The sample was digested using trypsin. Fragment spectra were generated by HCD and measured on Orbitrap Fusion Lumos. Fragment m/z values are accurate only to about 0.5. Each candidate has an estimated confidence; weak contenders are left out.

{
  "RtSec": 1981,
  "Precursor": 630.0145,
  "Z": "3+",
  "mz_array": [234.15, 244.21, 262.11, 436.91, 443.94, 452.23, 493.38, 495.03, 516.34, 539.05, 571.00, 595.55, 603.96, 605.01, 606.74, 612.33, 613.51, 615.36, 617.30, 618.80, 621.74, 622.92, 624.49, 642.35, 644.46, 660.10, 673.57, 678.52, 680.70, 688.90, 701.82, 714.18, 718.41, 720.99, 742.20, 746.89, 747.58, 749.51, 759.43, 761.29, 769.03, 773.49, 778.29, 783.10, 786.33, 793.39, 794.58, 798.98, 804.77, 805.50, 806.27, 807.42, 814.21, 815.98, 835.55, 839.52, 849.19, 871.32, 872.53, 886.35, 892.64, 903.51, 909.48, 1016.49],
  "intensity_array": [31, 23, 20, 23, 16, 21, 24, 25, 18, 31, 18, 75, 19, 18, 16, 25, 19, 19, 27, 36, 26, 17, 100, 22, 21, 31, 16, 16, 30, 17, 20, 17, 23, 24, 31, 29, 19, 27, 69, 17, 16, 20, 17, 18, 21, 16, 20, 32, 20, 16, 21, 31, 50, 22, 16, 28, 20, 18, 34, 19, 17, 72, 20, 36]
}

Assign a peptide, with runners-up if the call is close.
{"NFERLQDLIDKLQQK": "firm, 99%"}

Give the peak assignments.
516.34 y4, 644.46 y5, 759.43 y6, 872.53 y7, 436.91 y7++, 493.38 y8++, 749.51 y12++, 814.21 y13++, 262.11 b2, 903.51 b7, 452.23 b7++, 1016.49 b8, 807.42 b13++, 642.35 b5-H2O, 234.15 a2

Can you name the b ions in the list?
b2, b7, b8 and b13.

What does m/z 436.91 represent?
m/z 436.91: y7++, the last 7 residues (IDKLQQK), charge 2+.

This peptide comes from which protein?
Myosin-4 (unc-54, P02566), residues 1869 to 1883.

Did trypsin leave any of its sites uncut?
2 in total, after R4 and K11.